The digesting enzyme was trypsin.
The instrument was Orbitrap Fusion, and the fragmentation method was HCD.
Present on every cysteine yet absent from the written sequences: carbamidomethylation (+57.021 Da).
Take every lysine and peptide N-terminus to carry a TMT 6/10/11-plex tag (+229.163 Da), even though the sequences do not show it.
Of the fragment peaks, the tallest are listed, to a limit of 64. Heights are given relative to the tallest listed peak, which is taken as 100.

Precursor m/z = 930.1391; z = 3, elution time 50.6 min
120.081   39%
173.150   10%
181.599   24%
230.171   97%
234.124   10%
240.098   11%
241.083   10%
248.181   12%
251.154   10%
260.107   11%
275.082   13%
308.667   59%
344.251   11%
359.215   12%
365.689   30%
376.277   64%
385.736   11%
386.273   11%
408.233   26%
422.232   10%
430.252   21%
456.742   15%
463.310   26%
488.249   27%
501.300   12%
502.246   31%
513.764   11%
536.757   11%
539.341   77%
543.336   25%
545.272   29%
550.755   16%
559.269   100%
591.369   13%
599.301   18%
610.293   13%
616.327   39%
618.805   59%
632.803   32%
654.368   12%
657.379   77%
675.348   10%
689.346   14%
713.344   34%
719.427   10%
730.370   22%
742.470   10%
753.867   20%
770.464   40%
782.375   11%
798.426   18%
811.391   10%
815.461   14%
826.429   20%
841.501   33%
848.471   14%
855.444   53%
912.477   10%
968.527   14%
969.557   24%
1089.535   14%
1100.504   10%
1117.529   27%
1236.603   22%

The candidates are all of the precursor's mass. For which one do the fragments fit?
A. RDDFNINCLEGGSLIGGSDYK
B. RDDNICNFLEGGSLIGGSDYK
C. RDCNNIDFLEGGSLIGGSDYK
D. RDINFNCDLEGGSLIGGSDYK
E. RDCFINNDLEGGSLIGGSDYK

RDDNICNFLEGGSLIGGSDYK, listed as B.

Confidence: firm, 99%
Labelled peaks:
| m/z | ion |
|---|---|
| 120.08 | imm(F) |
| 230.17 | tag ion |
| 251.15 | b2 2+ |
| 275.08 | internal CN |
| 308.67 | b3 2+ |
| 365.69 | b4 2+ |
| 376.28 | y1 |
| 386.27 | b1 |
| 422.23 | b5 2+ |
| 501.30 | b2 |
| 502.25 | b6 2+ |
| 539.34 | y2 |
| 550.76 | b7-NH3 2+ |
| 559.27 | b7 2+ |
| 599.30 | b3-NH3 |
| 616.33 | b3 |
| 632.80 | b8 2+ |
| 654.37 | y3 |
| 689.35 | b9 2+ |
| 713.34 | b4-NH3 |
| 730.37 | b4 |
| 753.87 | b10 2+ |
| 782.38 | b11 2+ |
| 798.43 | y5 |
| 826.43 | b5-NH3 |
| 855.44 | y6 |
| 968.53 | y7 |
| 1089.54 | a7 |
| 1100.50 | b7-NH3 |
| 1117.53 | b7 |
Probably co-isolated: EALNLAQMQEQTLQLEQQSK/3 at m/z 930.17, with b2 430.25, y2 463.31, b3 543.34, y3 591.37, b4 657.38, y4 719.43, b5 770.46, b6 841.50, y5 848.47, b7 969.56